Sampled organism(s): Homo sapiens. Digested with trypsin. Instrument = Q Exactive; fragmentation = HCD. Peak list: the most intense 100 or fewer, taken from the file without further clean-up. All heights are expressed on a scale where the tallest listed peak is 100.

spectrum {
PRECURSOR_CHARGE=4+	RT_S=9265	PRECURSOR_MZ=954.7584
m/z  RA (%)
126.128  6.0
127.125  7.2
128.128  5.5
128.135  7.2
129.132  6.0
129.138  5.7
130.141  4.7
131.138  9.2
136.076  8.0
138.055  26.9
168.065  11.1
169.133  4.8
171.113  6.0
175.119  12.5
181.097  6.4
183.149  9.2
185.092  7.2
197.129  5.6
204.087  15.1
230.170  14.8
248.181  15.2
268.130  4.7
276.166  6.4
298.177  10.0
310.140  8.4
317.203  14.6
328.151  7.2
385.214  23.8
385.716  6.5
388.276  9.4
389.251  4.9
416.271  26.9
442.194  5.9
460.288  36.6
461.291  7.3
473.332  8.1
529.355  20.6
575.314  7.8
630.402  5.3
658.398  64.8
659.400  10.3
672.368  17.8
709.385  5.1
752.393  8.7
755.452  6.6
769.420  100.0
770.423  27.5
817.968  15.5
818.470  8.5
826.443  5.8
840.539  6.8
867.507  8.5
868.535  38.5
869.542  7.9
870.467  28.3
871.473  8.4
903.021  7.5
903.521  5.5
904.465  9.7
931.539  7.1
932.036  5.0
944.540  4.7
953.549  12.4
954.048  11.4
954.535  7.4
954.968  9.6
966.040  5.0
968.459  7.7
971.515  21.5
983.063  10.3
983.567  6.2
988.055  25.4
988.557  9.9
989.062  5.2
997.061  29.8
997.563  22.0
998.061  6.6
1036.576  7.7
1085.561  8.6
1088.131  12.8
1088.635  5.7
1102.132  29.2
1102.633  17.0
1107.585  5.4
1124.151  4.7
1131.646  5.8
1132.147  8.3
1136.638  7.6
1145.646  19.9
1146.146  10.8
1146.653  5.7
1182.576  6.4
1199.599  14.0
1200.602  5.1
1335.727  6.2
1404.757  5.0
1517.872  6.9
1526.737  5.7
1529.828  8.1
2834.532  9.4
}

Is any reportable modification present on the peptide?
Yes. To report: a TMT 6/10/11-plex tag on the N-terminus.

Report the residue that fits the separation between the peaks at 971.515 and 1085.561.
That is a gap of 114.046, so it matches asparagine (N) (residue mass 114.043).

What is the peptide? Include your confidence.
1. [+229.1629]-SVIEPLPVTPTRDVATSPISPTENNTTPPDALTR [99%]

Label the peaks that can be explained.
| m/z | ion |
|---|---|
| 126.128 | reporter |
| 127.125 | reporter |
| 128.128 | reporter |
| 128.135 | reporter |
| 129.132 | reporter |
| 129.138 | reporter |
| 130.141 | reporter |
| 131.138 | reporter |
| 169.133 | internal-PV-CO |
| 171.113 | internal-VA |
| 175.119 | y1 |
| 185.092 | internal-SP |
| 197.129 | internal-PV |
| 230.170 | intact tag |
| 276.166 | y2 |
| 298.177 | internal-PVT |
| 310.140 | internal-PPD |
| 317.203 | b1 |
| 328.151 | internal-PTE |
| 385.214 | y7^2+ |
| 385.716 | y7^2+ iso1 |
| 388.276 | a2 |
| 389.251 | y3 |
| 416.271 | b2 |
| 442.194 | internal-PTEN |
| 460.288 | y4 |
| 461.291 | y4 iso1 |
| 529.355 | b3 |
| 575.314 | y5 |
| 630.402 | a4 |
| 658.398 | b4 |
| 659.400 | b4 iso1 |
| 672.368 | y6 |
| 752.393 | y7-NH3 |
| 755.452 | b5 |
| 769.420 | y7 |
| 770.423 | y7 iso1 |
| 817.968 | b13^2+ |
| 818.470 | b13^2+ iso1 |
| 840.539 | a6 |
| 867.507 | b14^2+ |
| 868.535 | b6 |
| 869.542 | b6 iso1 |
| 870.467 | y8 |
| 871.473 | y8 iso1 |
| 903.021 | b15^2+ |
| 903.521 | b15^2+ iso1 |
| 944.540 | b16-H2O^2+ |
| 971.515 | y9 |
| 988.055 | b17-H2O^2+ |
| 988.557 | b17-H2O^2+ iso1 |
| 989.062 | b17-H2O^2+ iso2 |
| 997.061 | b17^2+ |
| 997.563 | b17^2+ iso1 |
| 998.061 | b17^2+ iso2 |
| 1036.576 | b18-H2O^2+ |
| 1085.561 | y10 |
| 1102.132 | b19^2+ |
| 1102.633 | b19^2+ iso1 |
| 1136.638 | b20-H2O^2+ |
| 1145.646 | b20^2+ |
| 1146.146 | b20^2+ iso1 |
| 1146.653 | b20^2+ iso2 |
| 1182.576 | y11-NH3 |
| 1199.599 | y11 |
| 1200.602 | y11 iso1 |
| 1526.737 | y14 |